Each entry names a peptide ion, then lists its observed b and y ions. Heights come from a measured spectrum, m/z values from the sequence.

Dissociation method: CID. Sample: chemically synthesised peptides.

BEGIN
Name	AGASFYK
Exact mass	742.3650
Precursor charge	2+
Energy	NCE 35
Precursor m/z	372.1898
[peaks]
(129.066,31%) b2
(147.113,6%) y1
(200.103,18%) b3
(287.135,6%) b4
(308.160,17%) y5++
(310.176,8%) y2
(336.671,4%) y6++
(434.203,3%) b5
(457.245,19%) y3
(544.277,63%) y4
(597.267,8%) b6
(615.314,100%) y5
(672.335,53%) y6
END

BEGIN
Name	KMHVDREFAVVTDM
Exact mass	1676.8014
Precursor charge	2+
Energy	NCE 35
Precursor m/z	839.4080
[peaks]
(265.085,1%) y2
(366.133,3%) y3
(397.202,2%) b3
(448.724,1%) b7++
(465.201,7%) y4
(496.270,2%) b4
(557.777,8%) b9++
(564.270,4%) y5
(607.311,49%) b10++
(611.297,9%) b5
(635.307,5%) y6
(641.311,2%) y11++
(656.845,77%) b11++
(707.369,36%) b12++
(709.840,7%) y12++
(764.882,100%) b13++
(767.398,4%) b6
(775.361,23%) y13++
(782.375,3%) y7
(896.441,4%) b7
(911.418,1%) y8
(1043.509,9%) b8
(1067.519,10%) y9
(1114.546,12%) b9
(1182.546,5%) y10
(1213.615,33%) b10
(1281.614,2%) y11
(1312.683,9%) b11
(1418.673,3%) y12
(1549.714,2%) y13
END

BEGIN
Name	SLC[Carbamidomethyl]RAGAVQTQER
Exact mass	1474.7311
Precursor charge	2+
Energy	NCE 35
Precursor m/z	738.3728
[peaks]
(304.162,4%) y2
(323.160,2%) b6++
(358.679,2%) b7++
(361.154,5%) b3
(408.213,2%) b8++
(432.220,6%) y3
(444.730,1%) y8++
(472.243,3%) b9++
(480.249,3%) y9++
(517.255,31%) b4
(522.766,2%) b10++
(533.268,18%) y4
(558.299,14%) y10++
(586.796,3%) b11++
(588.292,10%) b5
(638.315,13%) y11++
(645.314,11%) b6
(651.317,4%) b12++
(661.326,30%) y5
(694.857,10%) y12++
(716.351,84%) b7
(760.395,32%) y6
(815.419,42%) b8
(831.432,13%) y7
(888.453,71%) y8
(943.478,44%) b9
(959.490,100%) y9
(1044.526,16%) b10
(1172.584,20%) b11
(1275.622,1%) y11
(1301.627,74%) b12
END

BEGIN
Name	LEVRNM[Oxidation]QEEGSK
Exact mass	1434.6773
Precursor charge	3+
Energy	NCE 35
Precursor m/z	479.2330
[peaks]
(243.134,11%) b2
(380.195,1%) b6++
(420.209,2%) y4
(508.745,1%) b8++
(547.748,7%) y9++
(549.251,3%) y5
(597.283,100%) y10++
(661.804,13%) y11++
(677.310,1%) y6
END

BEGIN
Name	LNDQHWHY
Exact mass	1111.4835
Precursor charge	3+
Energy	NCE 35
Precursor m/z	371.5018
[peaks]
(182.081,6%) y1
(228.134,6%) b2
(321.643,2%) y4++
(343.161,14%) b3
(385.672,13%) y5++
(443.186,42%) y6++
(466.212,9%) b7++
(500.207,100%) y7++
(505.219,10%) y3
(642.278,1%) y4
END

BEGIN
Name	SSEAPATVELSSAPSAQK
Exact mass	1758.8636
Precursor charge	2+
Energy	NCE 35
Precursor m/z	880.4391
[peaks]
(275.171,2%) y2
(304.114,2%) b3
(346.208,3%) y3
(375.151,7%) b4
(433.241,4%) y4
(472.204,2%) b5
(509.264,1%) y10++
(530.293,81%) y5
(543.241,6%) b6
(558.798,2%) y11++
(601.330,31%) y6
(609.322,2%) y12++
(644.289,10%) b7
(644.841,2%) y13++
(688.362,37%) y7
(693.367,100%) y14++
(728.886,28%) y15++
(743.357,24%) b8
(775.394,50%) y8
(793.407,6%) y16++
(836.923,6%) y17++
(872.400,14%) b9
(888.479,18%) y9
(985.484,21%) b10
(1017.521,66%) y10
(1072.516,15%) b11
(1116.589,25%) y11
(1159.548,12%) b12
(1217.637,15%) y12
(1230.585,31%) b13
(1288.674,5%) y13
(1385.727,57%) y14
(1414.670,2%) b15
(1456.764,3%) y15
(1485.707,5%) b16
(1613.765,5%) b17
END